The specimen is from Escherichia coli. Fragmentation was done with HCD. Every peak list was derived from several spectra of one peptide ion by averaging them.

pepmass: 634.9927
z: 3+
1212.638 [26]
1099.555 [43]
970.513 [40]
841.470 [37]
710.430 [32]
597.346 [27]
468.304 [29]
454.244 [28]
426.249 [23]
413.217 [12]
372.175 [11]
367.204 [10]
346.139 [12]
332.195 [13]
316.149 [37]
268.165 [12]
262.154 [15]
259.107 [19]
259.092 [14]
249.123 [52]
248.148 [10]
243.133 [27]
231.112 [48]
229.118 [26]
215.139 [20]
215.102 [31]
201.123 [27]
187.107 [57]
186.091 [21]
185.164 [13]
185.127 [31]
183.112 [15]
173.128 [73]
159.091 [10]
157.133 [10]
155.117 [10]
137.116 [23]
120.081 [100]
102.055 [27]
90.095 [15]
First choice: EFSIDVLEEMLEK[+8.0142]FR[+10.0083]
Match confidence: confident
Close rivals: none close
Modified residues: a heavy SILAC label on K13 and a heavy SILAC label on R15; Formula: C73[13C]12H133N13[15N]6O27S; Calculated mass: 1901.9564 Da; Cleavages seen: 9 of 14; From protein: DNA-binding protein StpA (stpA, P0ACG1); Location: 20-34; Protein's organism: Escherichia coli
Explained peaks: a1 = 102.055, F immonium = 120.081, SI-CO internal = 173.128, SI-H2O internal = 183.112, y1 = 185.127, DV-CO internal = 187.107, SI internal = 201.123, DV internal = 215.102, LE-CO internal = 215.139, ID internal = 229.118, LE internal = 243.133, a2 = 249.123, EE internal = 259.092, b2-H2O = 259.107, SID internal = 316.149, y2 = 332.195, b3-H2O = 346.139, LEE internal = 372.175, y3 = 468.304, y4 = 597.346, y5 = 710.430, y6 = 841.470, y7 = 970.513, y8 = 1099.555, y9 = 1212.638